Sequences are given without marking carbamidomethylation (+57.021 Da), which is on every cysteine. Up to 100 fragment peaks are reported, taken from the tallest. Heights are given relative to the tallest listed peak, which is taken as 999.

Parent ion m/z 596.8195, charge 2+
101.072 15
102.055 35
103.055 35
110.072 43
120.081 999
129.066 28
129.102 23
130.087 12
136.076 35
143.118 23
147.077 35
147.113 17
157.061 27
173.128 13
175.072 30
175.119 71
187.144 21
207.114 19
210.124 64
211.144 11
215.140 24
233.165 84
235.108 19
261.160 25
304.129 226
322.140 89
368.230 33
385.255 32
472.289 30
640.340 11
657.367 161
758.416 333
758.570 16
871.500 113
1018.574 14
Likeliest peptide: SSFITGQSPLR
Probability: 99%
Chemical formula: C52H85N15O17; Calculated monoisotopic mass: 1191.6248 Da; Explained intensity: 88%; Precursor neutral mass: 1191.624 Da; Stretches of unproven order: G6-Q7, P9-L10
Peak identities:
imm F: 120.081
y_7+: 758.416
b_3-H2O+: 304.129
y_6+: 657.367
y_8+: 871.500
b_3+: 322.140
internal FI-CO: 233.165
y_1+: 175.119
a_2+: 147.077
y_3-NH3+: 368.230
y_3+: 385.255
y_4+: 472.289
b_2+: 175.072
b_2-H2O+: 157.061
internal FI: 261.160
internal IT: 215.140
internal IT-CO: 187.144
internal SF-CO: 207.114
internal SF: 235.108
imm Q: 101.072
y_9+: 1018.574
internal PL: 211.144
y_6-NH3+: 640.340

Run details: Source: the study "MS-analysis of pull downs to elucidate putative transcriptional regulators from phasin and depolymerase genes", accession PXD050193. The analysed material came from Cupriavidus necator H16. Promoter pull-down assays with crude protein extracts of a Ralstonia eutropha (Cupriavidus necator) H16-derived PHA copolymer-producing strain were used to find putative transcriptional regulators of the phasin gene phaP1 and the depolymerase genes phaZ3 and phaZ5. Extracts came from the growth phase (24 h, basal PHA) and the PHA-accumulation phase (72 h) on canola oil. The sample: strain: Re2058/pCB113 (derived from H16); material: promoter pull-down eluate from crude protein extract; medium: mineral salts medium with canola oil and urea; treatment: promoter DNA pull-down. Proteins were digested with trypsin. The data come from Q Exactive HF. Processing: isotope clusters collapsed and converted to charge 1; other peaks left as measured.